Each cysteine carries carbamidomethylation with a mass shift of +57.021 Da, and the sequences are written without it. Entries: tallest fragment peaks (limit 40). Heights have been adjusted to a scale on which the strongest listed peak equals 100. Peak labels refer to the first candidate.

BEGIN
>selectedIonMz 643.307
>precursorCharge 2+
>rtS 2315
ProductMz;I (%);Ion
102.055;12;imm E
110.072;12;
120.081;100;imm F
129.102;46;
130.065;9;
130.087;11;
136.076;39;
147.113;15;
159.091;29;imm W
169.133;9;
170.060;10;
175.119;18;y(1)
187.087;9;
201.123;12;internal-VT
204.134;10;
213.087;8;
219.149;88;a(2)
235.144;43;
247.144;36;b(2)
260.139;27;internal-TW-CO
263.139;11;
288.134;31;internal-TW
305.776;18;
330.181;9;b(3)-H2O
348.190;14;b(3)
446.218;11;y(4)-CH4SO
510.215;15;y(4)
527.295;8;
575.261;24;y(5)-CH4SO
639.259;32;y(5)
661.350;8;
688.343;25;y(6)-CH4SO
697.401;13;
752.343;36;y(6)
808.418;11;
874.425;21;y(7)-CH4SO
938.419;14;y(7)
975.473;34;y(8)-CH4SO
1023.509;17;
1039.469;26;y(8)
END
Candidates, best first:
1. FVTWIEGM[+15.9949]MR: 0.50
2. FVTWIEGMM[+15.9949]R: 0.50
These differ only in where the modification sits.
From protein: Apolipoprotein(a) (LPA, P08519); Position in protein: 2029-2038; Protein's organism: Homo sapiens

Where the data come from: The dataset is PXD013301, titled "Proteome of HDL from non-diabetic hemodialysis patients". The specimen is from Homo sapiens. For digestion, trypsin was used. Acquired on Q Exactive.